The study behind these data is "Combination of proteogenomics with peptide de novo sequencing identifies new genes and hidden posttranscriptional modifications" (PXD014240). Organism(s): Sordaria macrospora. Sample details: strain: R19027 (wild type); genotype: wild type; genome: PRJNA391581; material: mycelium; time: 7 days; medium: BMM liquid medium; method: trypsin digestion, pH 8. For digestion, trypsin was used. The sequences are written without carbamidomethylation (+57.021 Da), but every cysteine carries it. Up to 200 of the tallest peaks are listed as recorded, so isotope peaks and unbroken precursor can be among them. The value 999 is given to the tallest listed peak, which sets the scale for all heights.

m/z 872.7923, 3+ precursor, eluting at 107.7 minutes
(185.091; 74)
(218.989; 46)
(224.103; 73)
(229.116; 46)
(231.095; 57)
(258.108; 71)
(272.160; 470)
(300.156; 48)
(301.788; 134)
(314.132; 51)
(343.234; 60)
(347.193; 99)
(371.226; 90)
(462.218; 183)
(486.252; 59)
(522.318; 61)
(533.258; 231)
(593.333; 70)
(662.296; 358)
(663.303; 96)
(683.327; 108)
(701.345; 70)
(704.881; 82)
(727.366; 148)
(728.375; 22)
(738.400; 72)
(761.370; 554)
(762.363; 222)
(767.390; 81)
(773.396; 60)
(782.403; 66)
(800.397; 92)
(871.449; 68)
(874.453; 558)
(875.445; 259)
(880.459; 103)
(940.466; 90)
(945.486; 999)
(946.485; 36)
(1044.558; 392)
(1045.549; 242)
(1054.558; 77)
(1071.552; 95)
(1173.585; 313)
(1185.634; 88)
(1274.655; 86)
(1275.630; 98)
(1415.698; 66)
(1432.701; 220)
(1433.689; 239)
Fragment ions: y3 347.19 | y4 462.22 | y5 533.26 | y6 662.30 | y7 761.37 | y8 874.45 | y9 945.49 | y10 1044.56 | y11 1173.59 | y12 1274.66 | y14 1432.70 | y15^2 773.40 | b3 272.16 | b4 371.23 | b5 486.25 | b8 701.35 | b9 800.40 | b12 1071.55 | y14-NH3 1415.70 | b8-H2O 683.33 | b9-H2O 782.40 | b11-H2O 940.47 | a4 343.23 | internal EV 229.12 | internal TE 231.10 | internal ADA 258.11 | internal EVA 300.16 | y6 isotope 663.30 | y9 isotope 946.49
Candidate peptides: {"TGLVDASGVASLLGTTEVAIVEADAEK": "firm, 99%"}
Formula: C112H190N28O43; Calculated monoisotopic mass: 2615.3542 Da; Error: +0.3 ppm; Intensity explained: 71%; Bonds covered: 17 of 26; Protein's organism: Sordaria macrospora; Precursor neutral mass: 2615.355 Da; Residues whose order the peaks leave open: T1-L3, A6-G8, A10-L12, G14-T15, A25-K27